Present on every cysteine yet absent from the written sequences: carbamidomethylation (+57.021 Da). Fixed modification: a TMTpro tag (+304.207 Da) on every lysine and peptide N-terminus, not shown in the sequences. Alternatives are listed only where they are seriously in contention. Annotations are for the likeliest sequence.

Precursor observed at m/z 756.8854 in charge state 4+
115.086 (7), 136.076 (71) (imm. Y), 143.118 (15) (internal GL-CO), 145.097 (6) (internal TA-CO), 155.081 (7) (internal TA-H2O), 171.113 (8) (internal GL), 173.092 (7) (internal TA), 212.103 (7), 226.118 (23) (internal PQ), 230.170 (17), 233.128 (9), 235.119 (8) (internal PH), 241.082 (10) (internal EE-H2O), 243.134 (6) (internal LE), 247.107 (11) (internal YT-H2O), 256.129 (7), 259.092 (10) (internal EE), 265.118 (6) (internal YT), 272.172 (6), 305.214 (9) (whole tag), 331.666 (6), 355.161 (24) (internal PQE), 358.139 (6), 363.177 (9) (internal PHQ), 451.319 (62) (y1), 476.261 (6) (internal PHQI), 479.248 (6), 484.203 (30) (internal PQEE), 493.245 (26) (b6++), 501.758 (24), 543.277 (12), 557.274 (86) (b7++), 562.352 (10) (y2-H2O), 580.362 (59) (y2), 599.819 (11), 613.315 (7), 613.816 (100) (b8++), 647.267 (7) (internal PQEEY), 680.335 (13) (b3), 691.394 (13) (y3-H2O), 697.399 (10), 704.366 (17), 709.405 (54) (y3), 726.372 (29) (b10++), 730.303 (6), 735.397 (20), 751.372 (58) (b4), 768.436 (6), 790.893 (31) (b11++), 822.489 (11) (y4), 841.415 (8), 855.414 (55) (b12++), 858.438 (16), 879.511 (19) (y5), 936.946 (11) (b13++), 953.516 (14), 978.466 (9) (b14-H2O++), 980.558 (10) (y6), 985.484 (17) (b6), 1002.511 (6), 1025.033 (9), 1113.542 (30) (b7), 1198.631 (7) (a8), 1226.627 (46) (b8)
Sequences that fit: {"CNTAPHQIPQEEYTATGLEEK": "99%"}
Mods: only the fixed ones
Precursor mass error: -1.0 ppm
Share of listed intensity explained: 81%
Cleavages seen: 15 of 20
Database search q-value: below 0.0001
Source protein: Titin (TTN, Q8WZ42)
Protein positions: 20166-20186
Residues the ladder does not order: C1-T3, P5-H6, P9-Q10, T14-A15

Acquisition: Sample: Homo sapiens. Protease used: trypsin. These are HCD spectra acquired on Orbitrap Exploris 480.